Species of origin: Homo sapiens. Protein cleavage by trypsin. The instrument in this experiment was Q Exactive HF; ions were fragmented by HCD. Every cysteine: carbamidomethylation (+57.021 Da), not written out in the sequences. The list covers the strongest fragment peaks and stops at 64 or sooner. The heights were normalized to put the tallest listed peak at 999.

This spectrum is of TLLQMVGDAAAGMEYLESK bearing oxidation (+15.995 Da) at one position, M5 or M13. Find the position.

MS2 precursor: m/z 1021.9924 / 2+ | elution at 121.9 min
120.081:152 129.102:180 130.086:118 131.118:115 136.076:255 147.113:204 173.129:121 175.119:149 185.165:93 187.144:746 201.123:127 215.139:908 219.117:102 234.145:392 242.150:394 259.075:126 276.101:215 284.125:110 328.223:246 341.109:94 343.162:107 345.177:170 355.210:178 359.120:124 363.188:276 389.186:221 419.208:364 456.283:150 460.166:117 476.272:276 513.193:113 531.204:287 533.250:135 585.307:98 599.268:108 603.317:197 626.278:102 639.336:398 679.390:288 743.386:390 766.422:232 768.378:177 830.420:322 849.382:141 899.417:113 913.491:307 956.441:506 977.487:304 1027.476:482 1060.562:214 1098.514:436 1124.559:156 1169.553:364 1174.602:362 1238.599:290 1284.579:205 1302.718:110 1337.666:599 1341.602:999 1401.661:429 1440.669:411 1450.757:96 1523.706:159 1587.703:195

M5 is the site: TLLQM(+15.99)VGDAAAGMEYLESK. M5 accounts for y8 at 956.441, y9 at 1027.476 and y13 at 1341.602, which M13 cannot do.

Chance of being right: 99%
Fragment annotation: y1-H2O at 129.102, y1-NH3 at 130.086, imm Y at 136.076, y1 at 147.113, a2 at 187.144, b2 at 215.139, y2 at 234.145, int. LQ at 242.150, int. QM(+15.99) at 276.101, b3 at 328.223, int. VGDA at 343.162, y3-H2O at 345.177, y3 at 363.188, int. LQM(+15.99) at 389.186, b4 at 456.283, y4 at 476.272, b5-H2O at 585.307, b5 at 603.317, y5 at 639.336, y6 at 768.378, y16-H2O 2+ at 849.382, y7 at 899.417, y8 at 956.441, y9 at 1027.476, y10 at 1098.514, y11 at 1169.553, y12 at 1284.579, y13 at 1341.602, y14 at 1440.669, y15-CH4SO at 1523.706, y15 at 1587.703